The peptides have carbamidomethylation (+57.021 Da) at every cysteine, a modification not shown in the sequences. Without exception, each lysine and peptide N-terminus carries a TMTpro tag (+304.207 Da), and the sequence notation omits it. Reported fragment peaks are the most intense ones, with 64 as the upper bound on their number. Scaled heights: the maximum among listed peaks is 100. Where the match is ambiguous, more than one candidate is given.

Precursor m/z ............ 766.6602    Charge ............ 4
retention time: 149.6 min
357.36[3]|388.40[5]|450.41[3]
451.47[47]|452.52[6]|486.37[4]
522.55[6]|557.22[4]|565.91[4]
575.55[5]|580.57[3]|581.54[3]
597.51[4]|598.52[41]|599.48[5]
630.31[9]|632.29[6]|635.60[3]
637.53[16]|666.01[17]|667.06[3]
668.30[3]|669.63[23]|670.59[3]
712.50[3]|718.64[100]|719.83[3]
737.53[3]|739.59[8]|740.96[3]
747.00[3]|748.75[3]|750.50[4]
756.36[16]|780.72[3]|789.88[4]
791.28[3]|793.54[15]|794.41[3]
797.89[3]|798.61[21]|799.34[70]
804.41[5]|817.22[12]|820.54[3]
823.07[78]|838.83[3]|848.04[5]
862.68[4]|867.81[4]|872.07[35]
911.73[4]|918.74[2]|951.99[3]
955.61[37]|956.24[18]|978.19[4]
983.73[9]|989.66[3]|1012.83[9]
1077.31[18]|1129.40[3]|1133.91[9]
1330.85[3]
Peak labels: 451.47: y1 +K, 598.52: y2 +F, 669.63: y3 +A, 798.61: y4 +E, 911.73: y5 +L, 867.81: y9(2+), 820.54: b5, 983.73: b6 +Y, 1330.85: b9 +FEA, 666.01: b9(2+), 739.59: b10(2+) +F, 955.61: b11(2+) +K, 1012.83: b12(2+) +N, 1077.31: b13(2+) +E, 1133.91: b14(2+) +L, 580.57: y2-H2O, 452.52: y1 13C, 599.48: y2 13C, 670.59: y3 13C
Leading candidate: AEEEGYFEAFKNELEAFK (confident, 99%)
Modified residues: only the fixed ones
Mass error: +1.9 ppm
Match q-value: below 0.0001
From protein: Hsp90 co-chaperone Cdc37-like 1 (CDC37L1, Q7L3B6)
Precursor neutral mass: 3062.612 Da
Order not fixed by the main ion series: A1-G5, F7-A9

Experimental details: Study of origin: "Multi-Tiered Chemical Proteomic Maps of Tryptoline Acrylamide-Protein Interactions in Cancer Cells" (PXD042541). The sample comes from Homo sapiens. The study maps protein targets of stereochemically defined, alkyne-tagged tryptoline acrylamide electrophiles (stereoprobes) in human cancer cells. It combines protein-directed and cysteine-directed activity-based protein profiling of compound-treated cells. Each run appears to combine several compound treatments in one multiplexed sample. Recorded for this sample: strain: Ramos; material: cells. The peptides result from digestion with trypsin. The technique used to fragment the peptides was CID. The fragment scans are low resolution (about ±0.5 m/z).